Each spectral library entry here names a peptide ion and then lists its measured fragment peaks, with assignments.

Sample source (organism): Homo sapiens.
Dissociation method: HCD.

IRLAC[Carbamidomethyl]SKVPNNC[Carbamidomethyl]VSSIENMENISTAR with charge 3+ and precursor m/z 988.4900
- 982.478  100 precursor-H2O+++
- 955.135  88
- 1164.530  87 y10
- 248.160  85
- 1451.670  66 y13
- 1035.488  65 y9
- 434.234  59 y4
- 361.244  54
- 790.401  49 y7
- 661.355  43 y6
- 1277.604  42 y11
- 571.376  34
- 791.394  31 b14-H2O++
- 1358.143  31
- 1364.638  29 y12
- 921.446  28 y8
- 982.140  28
- 919.466  25
- 949.788  24
- 799.913  20
- 313.024  15
- 1302.101  15
- 509.992  14
- 756.886  14 b13++
- 547.316  14 y5
- 742.888  14
- 859.073  14
- 742.393  13
- 964.478  12
- 147.112  12
- 899.962  12
- 756.383  11
- 175.118  11 y1
- 1197.015  10
- 689.845  10
- 707.355  10 b12++
- 1584.817  10
- 1534.263  10
- 1270.135  10
- 1021.487  10
- 706.846  10
- 950.445  9
- 1442.857  9
- 949.457  9
- 976.805  9
- 1134.319  9
- 732.337  8
- 129.102  8
- 686.837  8
- 169.133  8
- 212.101  8 internal PN
- 130.086  7
- 369.439  7
- 538.737  7
- 246.156  7 y2
- 311.169  7 internal VPN
- 271.747  6
- 326.144  6 internal PNN
- 322.797  6
- 284.007  6
- 141.016  5
- 145.335  5
- 152.316  4
- 127.422  4
Confidence: 0.99